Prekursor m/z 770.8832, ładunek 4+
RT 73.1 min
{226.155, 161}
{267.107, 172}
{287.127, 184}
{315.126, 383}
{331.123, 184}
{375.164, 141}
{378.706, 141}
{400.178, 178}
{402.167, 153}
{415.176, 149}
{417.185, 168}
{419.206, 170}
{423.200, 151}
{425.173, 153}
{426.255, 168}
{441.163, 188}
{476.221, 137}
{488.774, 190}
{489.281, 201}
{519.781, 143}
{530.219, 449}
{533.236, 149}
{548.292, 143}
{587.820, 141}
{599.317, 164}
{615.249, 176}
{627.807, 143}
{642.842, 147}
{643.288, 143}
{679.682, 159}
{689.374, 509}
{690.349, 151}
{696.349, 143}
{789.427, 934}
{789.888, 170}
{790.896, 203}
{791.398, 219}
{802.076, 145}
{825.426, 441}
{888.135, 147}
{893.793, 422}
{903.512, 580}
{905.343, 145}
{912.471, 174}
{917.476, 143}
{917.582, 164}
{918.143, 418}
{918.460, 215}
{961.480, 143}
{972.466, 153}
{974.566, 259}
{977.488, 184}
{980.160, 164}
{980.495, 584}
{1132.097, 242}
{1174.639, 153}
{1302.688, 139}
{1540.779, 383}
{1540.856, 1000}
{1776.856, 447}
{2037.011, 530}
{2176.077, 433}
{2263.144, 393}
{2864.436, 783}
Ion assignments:
b4 331.123
b5 402.167
int FFQ 423.200
b7 530.219
y11²⁺ 587.820
y12-H2O²⁺ 642.842
y18³⁺ 679.682
y6 689.374
y22³⁺ 802.076
y25³⁺ 893.793
y8 903.512
y26³⁺ 917.476
y17-H2O²⁺ 961.480
y9 974.566
y11 1174.639
y12 1302.688
y18 2037.011
Top candidate: SGADAGAFAAPKPEVDFFQAEAITGEVEKK, strong, 90%
Modifications: none
Monoisotopic mass: 3079.5138 Da
Mass error: -3.3 ppm
Backbone bonds with an ion: 10 of 29
From protein: Efflux transporter, RND family, MFP subunit (Fjoh_3228, A5FEW7)
Order not shown by the fragments: S1-D4, G6-A7, A9-K12, P13-F18, A20-E21, I23-T24, G25-K30

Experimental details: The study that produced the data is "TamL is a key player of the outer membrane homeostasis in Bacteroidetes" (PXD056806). This sample is of Flavobacterium johnsoniae origin. Digestion: trypsin. Tandem mass spectra were obtained on timsTOF Pro.